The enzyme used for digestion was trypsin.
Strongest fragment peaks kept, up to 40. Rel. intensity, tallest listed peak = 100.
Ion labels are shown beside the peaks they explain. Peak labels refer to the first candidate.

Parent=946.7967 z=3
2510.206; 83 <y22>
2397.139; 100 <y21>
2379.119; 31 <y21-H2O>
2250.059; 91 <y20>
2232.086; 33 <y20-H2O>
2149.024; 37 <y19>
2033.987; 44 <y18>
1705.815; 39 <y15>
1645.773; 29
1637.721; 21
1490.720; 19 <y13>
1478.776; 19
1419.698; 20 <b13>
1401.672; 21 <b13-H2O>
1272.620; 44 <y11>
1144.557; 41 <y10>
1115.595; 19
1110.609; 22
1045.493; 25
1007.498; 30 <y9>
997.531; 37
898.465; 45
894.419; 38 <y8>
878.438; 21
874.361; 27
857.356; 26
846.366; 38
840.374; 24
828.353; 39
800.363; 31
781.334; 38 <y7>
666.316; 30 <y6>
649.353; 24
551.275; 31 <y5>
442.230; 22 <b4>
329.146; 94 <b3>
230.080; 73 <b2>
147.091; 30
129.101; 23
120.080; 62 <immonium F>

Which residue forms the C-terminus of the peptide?
Arginine, written R.

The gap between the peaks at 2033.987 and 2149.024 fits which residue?
Gap: 115.037 | Match: aspartate (D) | Residue mass: 115.027

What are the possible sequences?
NDVLFTDSQLSQAFQHIIDDSTTSR
How sure: strong, 90%
Next best: -

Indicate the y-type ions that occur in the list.
y5, y6, y7, y8, y9, y10, y11, y13, y15, y18, y19, y20, y21 and y22.